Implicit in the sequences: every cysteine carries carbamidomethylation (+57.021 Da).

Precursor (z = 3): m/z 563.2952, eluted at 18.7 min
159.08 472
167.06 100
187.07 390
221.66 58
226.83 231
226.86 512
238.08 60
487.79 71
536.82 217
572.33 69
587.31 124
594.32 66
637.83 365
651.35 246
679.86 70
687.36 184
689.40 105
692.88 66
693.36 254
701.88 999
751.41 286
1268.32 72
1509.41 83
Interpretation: DAVTNDRVQTTRPSK
Estimated confidence: 90%
Also possible: n/a
PTMs: none
Calculated monoisotopic mass: 1686.8649 Da
Bond coverage: 5 of 14
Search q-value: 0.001
Neutral mass: 1686.864 Da
Peptide ends: one end was not made by the enzyme
Residues whose order the peaks leave open: D1-A2, N5-D6, R7-Q9, T10-K15
What each peak is:
159.08  a2
187.07  b2
536.82  y9^2
651.35  y11^2
689.40  y6
692.88  y12-H2O^2
693.36  y12-NH3^2
701.88  y12^2
751.41  y13^2

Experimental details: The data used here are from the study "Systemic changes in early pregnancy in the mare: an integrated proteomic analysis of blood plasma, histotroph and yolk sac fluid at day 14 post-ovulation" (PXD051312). The sample comes from Equus caballus. Recorded for this sample: health: non-pregnant; time: day 14 post-ovulation. Enzyme: trypsin. Fragmentation technique: HCD.